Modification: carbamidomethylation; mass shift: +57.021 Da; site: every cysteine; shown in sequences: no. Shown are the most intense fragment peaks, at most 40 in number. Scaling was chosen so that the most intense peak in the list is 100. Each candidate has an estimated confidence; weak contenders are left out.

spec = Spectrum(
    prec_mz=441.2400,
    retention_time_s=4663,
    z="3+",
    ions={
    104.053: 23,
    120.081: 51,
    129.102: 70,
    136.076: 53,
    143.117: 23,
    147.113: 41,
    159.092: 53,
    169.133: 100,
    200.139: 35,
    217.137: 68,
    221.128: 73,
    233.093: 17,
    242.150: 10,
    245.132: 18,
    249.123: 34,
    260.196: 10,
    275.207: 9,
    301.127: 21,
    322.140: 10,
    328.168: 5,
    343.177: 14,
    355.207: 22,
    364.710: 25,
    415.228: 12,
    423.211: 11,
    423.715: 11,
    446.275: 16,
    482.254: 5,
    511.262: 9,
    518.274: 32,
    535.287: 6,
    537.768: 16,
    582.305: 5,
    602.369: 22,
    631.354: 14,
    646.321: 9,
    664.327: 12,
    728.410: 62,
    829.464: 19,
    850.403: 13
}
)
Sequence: LMTFTPIYHAK (prob. 99%)
Molecular formula: C63H96N14O15S
Precursor error: +6.2 ppm
Backbone bonds with an ion: 7 of 10
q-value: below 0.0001
Source protein: Multifunctional protein pyr-1 (pyr-1, Q18990)
Precursor neutral mass: 1320.698 Da
Identified fragments:
147.11 → y1 +K
355.21 → y3 +HA
518.27 → y4 +Y
631.35 → y5 +I
728.41 → y6 +P
364.71 → y6 2+
829.46 → y7 +T
415.23 → y7 2+
245.13 → b2 +LM
129.10 → y1-H2O
200.14 → y2-H2O
328.17 → b3-H2O
217.14 → a2
221.13 → TF-CO internal
249.12 → TF internal
301.13 → YH internal
582.31 → PIYHA internal
104.05 → immonium M
120.08 → immonium F
136.08 → immonium Y

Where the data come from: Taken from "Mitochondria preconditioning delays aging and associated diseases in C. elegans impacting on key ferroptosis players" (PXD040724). The sample was prepared from Caenorhabditis elegans. About 4000 worms per sample lysed with a TissueLyser II, in-solution tryptic digestion, micro-SPE clean-up, LC-MS/MS on a Q Exactive. Sample details: material: whole worms; extract: tryptic digest of worm lysate. Proteins were proteolysed with trypsin. MS used: Q Exactive.